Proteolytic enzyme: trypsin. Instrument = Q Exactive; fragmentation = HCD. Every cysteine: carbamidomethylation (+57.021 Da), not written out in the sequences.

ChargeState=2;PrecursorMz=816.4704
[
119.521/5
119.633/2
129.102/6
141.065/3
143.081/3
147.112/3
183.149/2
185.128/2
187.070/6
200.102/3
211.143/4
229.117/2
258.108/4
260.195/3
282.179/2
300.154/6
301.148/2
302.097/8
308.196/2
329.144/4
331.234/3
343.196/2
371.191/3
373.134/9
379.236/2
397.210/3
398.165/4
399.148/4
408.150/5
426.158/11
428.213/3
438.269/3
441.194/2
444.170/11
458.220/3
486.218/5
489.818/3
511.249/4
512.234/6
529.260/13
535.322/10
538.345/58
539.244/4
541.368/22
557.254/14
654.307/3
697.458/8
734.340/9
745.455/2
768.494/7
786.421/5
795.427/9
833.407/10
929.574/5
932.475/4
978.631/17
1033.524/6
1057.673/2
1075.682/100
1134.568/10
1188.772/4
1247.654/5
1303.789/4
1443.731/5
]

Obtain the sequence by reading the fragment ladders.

Given a precursor m/z of 816.4704 and a charge of 2+, the neutral mass equals 1630.926 Da.

We read the y series from the C-terminus, starting from water plus a proton (19.018):
y1 147.112: +128.094 = K
y2 260.195: +113.083 = L/I
y3 331.234: +71.039 = A
y5 541.368: +210.134 = perhaps L/I + P (order unknown)
y 697.458: +156.090 = perhaps R, or G + V (order unknown)
y 768.494: +71.036 = A
y 978.631: +210.137 = perhaps L/I + P (order unknown)
y 1075.682: +97.051 = P
y 1188.772: +113.090 = L/I
y 1303.789: +115.017 = D
Between the last y ion and the whole peptide (MH+): 328.14 = a gap of unknown composition

b series, read from the N-terminus, beginning at a proton (1.007):
b2 143.081: +142.074 = tentatively A + A
b3 200.102: +57.021 = G
b4 329.144: +129.042 = E
b5 444.170: +115.026 = D
b6 557.254: +113.084 = L/I
b7 654.307: +97.053 = P

Reading, N- to C-terminus: [142.074]GEDLP[210.137]A[156.090][210.134]ALK (unresolved stretches are given as masses). L = Leu or Ile.

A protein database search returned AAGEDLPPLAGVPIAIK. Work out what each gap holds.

AA accounts for the 142.074 gap (calc. 142.074).
PL accounts for the 210.137 gap (calc. 210.137).
GV accounts for the 156.090 gap (calc. 156.090).
PI accounts for the 210.134 gap (calc. 210.137).
The whole peptide comes to 1630.929 Da, against 1630.926 measured.

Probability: 99%
Peak assignments: 147.112 y1 +K; 260.195 y2 +I; 331.234 y3 +A; 541.368 y5 +PI; 697.458 y7 +GV; 768.494 y8 +A; 978.631 y10 +PL; 489.818 y10++; 1075.682 y11 +P; 538.345 y11++; 1188.772 y12 +L; 1303.789 y13 +D; 143.081 b2 +AA; 200.102 b3 +G; 329.144 b4 +E; 444.170 b5 +D; 557.254 b6 +L; 654.307 b7 +P; 129.102 y1-H2O; 426.158 b5-H2O; 539.244 b6-H2O; 301.148 a4; 529.260 a6; 183.149 internal LP-CO; 185.128 internal LA; 187.070 internal GE; 211.143 internal LP; 229.117 internal DL; 258.108 internal AGE; 282.179 internal PLA; 302.097 internal GED; 308.196 internal LPP; 373.134 internal AGED; 438.269 internal PLAGV; 535.322 internal PPLAGV